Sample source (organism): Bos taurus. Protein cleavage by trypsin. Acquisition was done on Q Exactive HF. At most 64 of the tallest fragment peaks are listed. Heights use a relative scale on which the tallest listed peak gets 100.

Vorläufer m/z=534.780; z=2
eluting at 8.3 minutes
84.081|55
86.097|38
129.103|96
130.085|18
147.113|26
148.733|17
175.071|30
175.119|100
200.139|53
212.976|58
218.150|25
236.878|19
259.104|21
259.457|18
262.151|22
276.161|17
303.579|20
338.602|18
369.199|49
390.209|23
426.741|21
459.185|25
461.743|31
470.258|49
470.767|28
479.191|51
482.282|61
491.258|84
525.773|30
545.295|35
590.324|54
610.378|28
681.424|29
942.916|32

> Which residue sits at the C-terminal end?
Arginine [R].

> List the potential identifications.
[Acetyl]-SSGNAKIGHR
Certainty: 0.99

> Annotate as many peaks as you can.
175.119 (y1) | 482.282 (y4) | 84.081 (immonium K-NH3) | 369.199 (y3) | 470.258 (y9^2) | 86.097 (immonium L/I) | 461.743 (y9-NH3^2) | 525.773 (p-H2O^2) | 610.378 (y5) | 459.185 (b5) | 259.104 (int. SGN) | 426.741 (y8^2)

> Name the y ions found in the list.
y1, y3, y4, y5, y8 and y9.